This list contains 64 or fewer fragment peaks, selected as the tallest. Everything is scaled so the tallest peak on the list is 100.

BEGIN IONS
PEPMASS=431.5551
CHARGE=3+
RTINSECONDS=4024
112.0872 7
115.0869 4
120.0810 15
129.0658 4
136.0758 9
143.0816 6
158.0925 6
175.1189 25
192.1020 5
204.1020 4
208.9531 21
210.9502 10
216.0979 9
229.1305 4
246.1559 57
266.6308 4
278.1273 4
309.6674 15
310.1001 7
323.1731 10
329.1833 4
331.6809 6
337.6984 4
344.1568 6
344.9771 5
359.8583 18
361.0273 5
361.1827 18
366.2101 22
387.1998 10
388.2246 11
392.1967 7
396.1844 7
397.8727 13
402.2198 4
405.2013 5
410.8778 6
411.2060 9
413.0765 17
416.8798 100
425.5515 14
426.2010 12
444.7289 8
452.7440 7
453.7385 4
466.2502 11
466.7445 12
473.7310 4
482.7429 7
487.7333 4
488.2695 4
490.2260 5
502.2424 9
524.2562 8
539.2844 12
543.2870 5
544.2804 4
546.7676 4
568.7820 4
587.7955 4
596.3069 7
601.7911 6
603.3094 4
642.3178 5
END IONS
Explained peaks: no ion series assigned
Candidate sequences: no confident match
Observed mass: 1291.643 Da

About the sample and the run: The sample material stems from Drosophila melanogaster. enzyme=trypsin. Mass spectrometer: Q Exactive. Fragmentation method: HCD.